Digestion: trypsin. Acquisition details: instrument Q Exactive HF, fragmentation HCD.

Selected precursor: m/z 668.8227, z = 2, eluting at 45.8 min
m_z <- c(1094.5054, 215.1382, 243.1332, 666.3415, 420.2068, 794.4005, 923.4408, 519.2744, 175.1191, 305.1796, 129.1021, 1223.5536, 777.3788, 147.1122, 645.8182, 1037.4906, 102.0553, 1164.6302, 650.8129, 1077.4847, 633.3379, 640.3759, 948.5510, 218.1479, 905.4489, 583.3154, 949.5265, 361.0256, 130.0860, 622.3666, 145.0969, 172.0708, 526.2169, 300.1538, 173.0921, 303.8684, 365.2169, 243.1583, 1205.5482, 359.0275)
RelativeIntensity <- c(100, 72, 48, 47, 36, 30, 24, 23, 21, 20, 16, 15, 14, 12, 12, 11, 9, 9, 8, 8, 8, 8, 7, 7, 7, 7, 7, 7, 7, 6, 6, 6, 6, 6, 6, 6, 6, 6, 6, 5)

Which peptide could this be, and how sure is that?
LEGNEQFVDSAK (99%)

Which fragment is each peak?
{"102.0553": "E immonium", "129.1021": "y1-H2O", "130.0860": "y1-NH3", "147.1122": "y1", "172.0708": "GN internal", "215.1382": "a2", "218.1479": "y2", "243.1332": "b2", "300.1538": "b3", "305.1796": "y3", "420.2068": "y4", "519.2744": "y5", "526.2169": "b5-NH3", "666.3415": "y6", "777.3788": "y7-NH3", "794.4005": "y7", "923.4408": "y8", "1037.4906": "y9", "1077.4847": "y10-NH3", "1094.5054": "y10", "1223.5536": "y11"}